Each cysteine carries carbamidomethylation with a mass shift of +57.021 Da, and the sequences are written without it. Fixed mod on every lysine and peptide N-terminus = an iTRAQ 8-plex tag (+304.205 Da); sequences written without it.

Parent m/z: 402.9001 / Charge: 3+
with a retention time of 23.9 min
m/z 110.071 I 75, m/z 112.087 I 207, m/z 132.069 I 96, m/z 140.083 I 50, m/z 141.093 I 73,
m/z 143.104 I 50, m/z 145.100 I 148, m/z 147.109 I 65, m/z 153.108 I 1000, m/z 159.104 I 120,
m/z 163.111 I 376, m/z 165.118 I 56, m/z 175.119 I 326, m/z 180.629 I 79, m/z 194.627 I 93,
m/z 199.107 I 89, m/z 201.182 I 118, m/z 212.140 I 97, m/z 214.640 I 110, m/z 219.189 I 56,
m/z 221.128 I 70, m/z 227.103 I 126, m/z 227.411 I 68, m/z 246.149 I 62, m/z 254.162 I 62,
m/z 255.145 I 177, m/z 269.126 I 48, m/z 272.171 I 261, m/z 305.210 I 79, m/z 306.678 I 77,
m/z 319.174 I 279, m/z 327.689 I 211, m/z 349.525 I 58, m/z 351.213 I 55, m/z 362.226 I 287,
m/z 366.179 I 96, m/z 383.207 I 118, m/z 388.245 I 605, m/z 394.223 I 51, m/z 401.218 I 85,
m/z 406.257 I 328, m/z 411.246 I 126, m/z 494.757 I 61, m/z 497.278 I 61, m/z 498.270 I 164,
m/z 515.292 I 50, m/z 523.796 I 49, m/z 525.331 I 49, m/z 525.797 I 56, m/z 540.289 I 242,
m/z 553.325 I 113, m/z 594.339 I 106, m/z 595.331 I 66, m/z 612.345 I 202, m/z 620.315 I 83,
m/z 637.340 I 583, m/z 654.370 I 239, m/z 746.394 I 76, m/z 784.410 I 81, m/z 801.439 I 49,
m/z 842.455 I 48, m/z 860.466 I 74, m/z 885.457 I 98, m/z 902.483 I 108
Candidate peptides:
1. TFPERPR [99%]
PTMs: only the fixed ones; Elemental formula: C47[13C]7H87N16[15N]O14; Matched intensity: 39%; Cleavages seen: 5 of 6; Measured neutral mass: 1205.678 Da; Order taken from the database: P3-E4
Labelled peaks: 637.340 y5-17 | 406.257 b1 | 175.119 y1 | 319.174 y5-17^2+ | 272.171 y2 | 540.289 y4-17 | 654.370 y5 | 327.689 y5^2+ | 112.087 imm R-17 | 255.145 y2-17 | 411.246 y3-17 | 383.207 int PER | 553.325 b2 | 214.640 y3^2+ | 401.218 y6^2+ | 784.410 y6-17 | 254.162 y2-18 | 801.439 y6 | 525.331 a2

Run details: Derived from Capra hircus. Experimental condition: strain: Anhui white goat; material: ovary; itraq mix: prepubertal and pubertal ovaries. Digestion protease: trypsin. MS instrument: Q Exactive HF.